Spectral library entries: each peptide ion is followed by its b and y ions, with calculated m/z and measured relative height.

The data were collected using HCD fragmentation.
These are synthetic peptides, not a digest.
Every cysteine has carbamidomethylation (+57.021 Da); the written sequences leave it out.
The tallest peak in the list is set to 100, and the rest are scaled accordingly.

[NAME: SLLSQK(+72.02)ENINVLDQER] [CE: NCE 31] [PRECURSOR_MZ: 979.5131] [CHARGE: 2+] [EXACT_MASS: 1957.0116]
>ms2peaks
175.119 (40.4) y1 / 201.123 (100.0) b2 / 304.162 (16.4) y2 / 314.207 (38.1) b3 / 401.239 (16.6) b4 / 432.220 (65.8) y3 /
529.298 (7.4) b5 / 547.247 (55.7) y4 / 550.788 (1.5) y9(2+) / 660.331 (82.3) y5 / 715.368 (1.4) y11(2+) / 729.414 (7.9) b6 /
759.400 (24.1) y6 / 779.397 (1.0) y12(2+) / 858.457 (2.9) b7 / 873.442 (91.5) y7 / 972.500 (8.1) b8 / 986.527 (29.0) y8 /
1085.584 (8.3) b9 / 1100.569 (56.8) y9 / 1229.612 (70.2) y10 / 1298.695 (7.1) b11 / 1411.779 (0.7) b12 / 1429.728 (51.5) y11 /
1557.787 (3.8) y12 / 1644.819 (28.6) y13 / 1757.903 (0.7) y14
$$$$

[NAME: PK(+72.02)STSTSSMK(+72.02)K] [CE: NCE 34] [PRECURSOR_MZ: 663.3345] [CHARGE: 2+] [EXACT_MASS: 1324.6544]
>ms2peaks
147.113 (15.8) y1 / 298.176 (54.4) b2 / 347.229 (44.1) y2 / 385.208 (21.6) b3 / 478.269 (10.2) y3 / 486.256 (5.6) b4 /
565.301 (11.5) y4 / 573.288 (1.9) b5 / 614.808 (3.8) y10(2+) / 652.333 (9.8) y5 / 753.381 (14.3) y6 / 840.413 (19.3) y7 /
848.400 (2.2) b8 / 941.461 (23.6) y8 / 979.440 (3.6) b9 / 1028.493 (100.0) y9 / 1228.609 (31.2) y10
$$$$

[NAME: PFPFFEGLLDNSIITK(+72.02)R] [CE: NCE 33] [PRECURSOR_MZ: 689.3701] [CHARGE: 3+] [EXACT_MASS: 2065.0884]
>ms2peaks
175.119 (14.6) y1 / 245.128 (28.6) b2 / 295.187 (2.4) y4(2+) / 342.181 (2.7) b3 / 375.235 (10.9) y2 / 476.283 (42.4) y3 /
489.250 (7.5) b4 / 589.367 (100.0) y4 / 636.318 (5.7) b5 / 702.451 (34.6) y5 / 765.361 (5.5) b6 / 789.483 (17.8) y6 /
822.382 (13.2) b7 / 903.526 (17.9) y7 / 935.466 (12.5) b8 / 1018.553 (25.0) y8 / 1048.550 (4.7) b9 / 1131.637 (7.7) y9 /
1163.577 (5.1) b10 / 1301.742 (2.9) y11 / 1364.652 (2.1) b12
$$$$

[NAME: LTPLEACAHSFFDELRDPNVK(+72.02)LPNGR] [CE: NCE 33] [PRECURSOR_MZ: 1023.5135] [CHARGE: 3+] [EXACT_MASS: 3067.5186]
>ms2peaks
175.119 (68.0) y1 / 215.139 (10.9) b2 / 346.183 (8.5) y3 / 687.829 (12.7) b12(2+) / 725.910 (7.2) y12(2+) / 790.431 (10.1) y13(2+) /
866.406 (6.9) b15(2+) / 1001.970 (53.7) b17(2+) / 1038.529 (19.0) y17(2+) / 1066.600 (30.2) y9 / 1107.059 (17.7) y18(2+) / 1142.577 (19.5) y19(2+) /
1618.721 (100.0) b14 / 1731.805 (27.9) b15
$$$$

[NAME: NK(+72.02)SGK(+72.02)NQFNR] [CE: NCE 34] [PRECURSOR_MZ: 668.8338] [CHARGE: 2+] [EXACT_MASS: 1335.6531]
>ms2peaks
175.119 (15.8) y1 / 289.162 (7.9) y2 / 315.166 (34.0) b2 / 402.198 (2.7) b3 / 436.230 (11.8) y3 / 459.220 (2.4) b4 /
564.289 (5.5) y4 / 611.812 (1.9) y9(2+) / 659.336 (0.8) b5 / 678.332 (18.7) y5 / 878.448 (6.3) y6 / 901.437 (1.0) b7 /
935.469 (35.8) y7 / 1022.501 (100.0) y8 / 1222.617 (1.6) y9
$$$$

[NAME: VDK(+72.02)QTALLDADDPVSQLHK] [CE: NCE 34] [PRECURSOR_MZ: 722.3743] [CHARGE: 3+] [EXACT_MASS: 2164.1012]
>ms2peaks
147.113 (23.6) y1 / 215.103 (9.5) b2 / 272.142 (1.9) b4(2+) / 284.172 (24.8) y2 / 358.185 (3.3) b6(2+) / 397.256 (18.1) y3 /
404.737 (28.4) y7(2+) / 415.219 (35.2) b3 / 462.251 (5.6) y8(2+) / 525.314 (10.9) y4 / 543.277 (8.6) b4 / 555.283 (3.0) y10(2+) /
612.346 (44.7) y5 / 612.796 (3.8) y11(2+) / 644.325 (6.8) b5 / 669.338 (5.1) y12(2+) / 711.415 (15.3) y6 / 715.362 (22.4) b6 /
725.880 (3.0) y13(2+) / 761.399 (2.7) y14(2+) / 808.468 (100.0) y7 / 828.446 (19.3) b7 / 923.495 (26.4) y8 / 1038.521 (29.2) y9 /
1109.559 (25.9) y10 / 1224.585 (51.4) y11 / 1337.670 (20.1) y12 / 1450.754 (6.4) y13 / 1521.791 (2.6) y14
$$$$

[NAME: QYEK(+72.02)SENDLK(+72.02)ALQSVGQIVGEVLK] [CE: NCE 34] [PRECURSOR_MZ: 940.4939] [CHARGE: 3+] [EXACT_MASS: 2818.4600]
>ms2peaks
147.113 (24.1) y1 / 260.197 (24.5) y2 / 359.265 (15.7) y3 / 421.172 (11.2) b3 / 488.308 (11.5) y4 / 545.329 (49.3) y5 /
621.288 (10.1) b4 / 644.398 (36.4) y6 / 690.320 (12.2) b10(2+) / 757.482 (19.2) y7 / 885.540 (16.0) y8 / 942.562 (100.0) y9 /
951.405 (9.5) b7 / 1041.630 (36.0) y10 / 1066.432 (17.9) b8 / 1128.662 (56.9) y11 / 1179.516 (52.0) b9 / 1256.721 (31.9) y12 /
1369.805 (16.2) y13 / 1379.633 (10.6) b10 / 1440.842 (13.1) y14 / 1450.670 (7.1) b11 / 1640.958 (8.5) y15
$$$$

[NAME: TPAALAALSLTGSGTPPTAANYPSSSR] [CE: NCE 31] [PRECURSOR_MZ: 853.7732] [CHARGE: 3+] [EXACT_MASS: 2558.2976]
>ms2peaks
175.119 (2.7) y1 / 199.108 (5.3) b2 / 262.151 (0.7) y2 / 267.138 (0.8) y5(2+) / 270.145 (6.5) b3 / 341.182 (8.8) b4 /
348.669 (0.2) y6(2+) / 349.183 (2.0) y3 / 405.691 (0.1) y7(2+) / 441.209 (0.3) y8(2+) / 454.266 (6.1) b5 / 525.303 (9.6) b6 /
533.268 (19.9) y5 / 575.778 (7.7) y11(2+) / 596.340 (9.7) b7 / 624.304 (100.0) y12(2+) / 674.828 (0.5) y13(2+) / 696.331 (5.6) y6 /
709.424 (8.3) b8 / 775.366 (0.4) y16(2+) / 796.456 (4.9) b9 / 810.374 (7.5) y7 / 881.411 (8.6) y8 / 909.540 (2.2) b10 /
952.448 (5.2) y9 / 982.490 (0.2) y20(2+) / 1010.588 (0.7) b11 / 1053.496 (2.3) y10 / 1067.609 (0.5) b12 / 1145.587 (0.1) y24(2+) /
1150.549 (10.3) y11 / 1154.642 (0.1) b13 / 1229.632 (0.2) y26(2+) / 1247.601 (16.3) y12 / 1312.711 (0.4) b15 / 1348.649 (0.5) y13 /
1405.671 (0.4) y14 / 1492.703 (0.1) y15
$$$$

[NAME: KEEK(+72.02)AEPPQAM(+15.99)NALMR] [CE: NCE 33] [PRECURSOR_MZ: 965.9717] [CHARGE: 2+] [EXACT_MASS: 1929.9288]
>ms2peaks
175.119 (77.3) y1 / 258.145 (19.3) b2 / 387.187 (23.2) b3 / 572.784 (23.1) y10(2+) / 587.304 (20.0) b4 / 658.341 (27.1) b5 /
751.359 (13.2) y6 / 787.383 (100.0) b6 / 1144.560 (95.3) y10 / 1180.584 (27.2) b10 / 1344.640 (23.9) y12
$$$$

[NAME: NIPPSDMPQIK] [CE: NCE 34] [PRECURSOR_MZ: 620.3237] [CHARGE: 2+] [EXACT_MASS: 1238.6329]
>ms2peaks
147.113 (16.3) y1 / 228.134 (8.8) b2 / 260.197 (9.2) y2 / 325.187 (2.5) b3 / 458.234 (37.5) y8(2+) / 485.308 (18.2) y4 /
506.760 (100.0) y9(2+) / 616.349 (11.8) y5 / 731.376 (5.8) y6 / 818.408 (15.4) y7 / 915.460 (38.7) y8 / 1012.513 (41.4) y9
$$$$

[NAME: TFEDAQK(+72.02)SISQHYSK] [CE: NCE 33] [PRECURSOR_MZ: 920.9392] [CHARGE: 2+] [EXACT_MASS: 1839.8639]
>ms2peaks
147.113 (42.9) y1 / 234.145 (37.0) y2 / 249.123 (75.7) b2 / 378.166 (15.4) b3 / 397.208 (30.1) y3 / 493.193 (26.9) b4 /
534.267 (42.7) y4 / 692.289 (16.9) b6 / 749.358 (70.5) y6 / 862.442 (22.2) y7 / 949.474 (100.0) y8 / 1149.590 (76.0) y9 /
1277.648 (17.0) y10 / 1348.686 (18.9) y11 / 1463.713 (24.8) y12 / 1592.755 (24.5) y13
$$$$

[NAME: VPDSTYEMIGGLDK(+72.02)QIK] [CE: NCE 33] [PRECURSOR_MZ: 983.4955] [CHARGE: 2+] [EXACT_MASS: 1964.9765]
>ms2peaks
147.113 (11.8) y1 / 197.128 (8.3) b2 / 260.197 (10.4) y2 / 312.155 (13.0) b3 / 388.255 (7.6) y3 / 399.187 (7.3) b4 /
500.235 (4.4) b5 / 588.372 (31.1) y4 / 663.298 (4.7) b6 / 703.398 (14.3) y5 / 784.405 (9.7) y13(2+) / 792.341 (14.1) b7 /
816.483 (5.8) y6 / 873.504 (18.8) y7 / 923.382 (9.3) b8 / 930.525 (100.0) y8 / 933.961 (5.3) y16(2+) / 1036.466 (6.2) b9 /
1043.609 (42.6) y9 / 1093.487 (2.3) b10 / 1174.650 (37.4) y10 / 1263.593 (1.9) b12 / 1303.693 (37.8) y11 / 1378.620 (3.1) b13 /
1466.756 (27.1) y12 / 1567.804 (8.3) y13 / 1654.836 (6.3) y14 / 1769.863 (11.4) y15
$$$$

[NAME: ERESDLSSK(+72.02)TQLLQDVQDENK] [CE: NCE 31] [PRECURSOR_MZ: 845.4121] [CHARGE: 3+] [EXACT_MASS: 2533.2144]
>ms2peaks
131.081 (1.5) y2(2+) / 147.113 (36.3) y1 / 261.156 (54.3) y2 / 286.151 (10.8) b2 / 390.198 (39.9) y3 / 415.194 (15.0) b3 /
488.223 (30.4) y8(2+) / 502.226 (11.5) b4 / 505.225 (50.7) y4 / 544.765 (23.4) y9(2+) / 552.762 (2.1) b9(2+) / 601.307 (18.7) y10(2+) /
603.286 (63.6) b10(2+) / 617.253 (54.5) b5 / 633.284 (56.2) y5 / 667.315 (42.5) b11(2+) / 715.860 (13.2) y12(2+) / 723.857 (51.9) b12(2+) /
730.337 (91.8) b6 / 732.352 (44.4) y6 / 815.918 (3.7) y13(2+) / 817.369 (62.7) b7 / 847.379 (100.0) y7 / 901.942 (11.5) b15(2+) /
902.950 (1.6) y15(2+) / 904.401 (43.9) b8 / 959.492 (3.4) y16(2+) / 975.438 (71.3) y8 / 1015.505 (3.4) b17(2+) / 1060.521 (3.9) y18(2+) /
1088.522 (92.9) y9 / 1104.517 (51.1) b9 / 1125.043 (1.6) y19(2+) / 1137.540 (4.5) b19(2+) / 1201.606 (56.7) y10 / 1205.564 (20.1) b10 /
1329.664 (20.0) y11 / 1333.623 (38.7) b11 / 1430.712 (18.6) y12 / 1446.707 (16.8) b12 / 1630.828 (3.2) y13 / 1804.892 (0.7) y15
$$$$

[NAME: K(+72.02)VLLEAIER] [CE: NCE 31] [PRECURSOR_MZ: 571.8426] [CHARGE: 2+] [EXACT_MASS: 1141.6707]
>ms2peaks
175.119 (21.8) y1 / 300.192 (37.8) b2 / 304.162 (5.9) y2 / 413.276 (15.3) b3 / 417.246 (3.9) y3 / 422.250 (0.7) y7(2+) /
484.787 (0.5) b8(2+) / 488.283 (15.7) y4 / 526.360 (1.7) b4 / 617.325 (26.2) y5 / 730.409 (38.5) y6 / 839.524 (0.3) b7 /
843.493 (100.0) y7 / 942.562 (14.8) y8 / 968.566 (0.1) b8
$$$$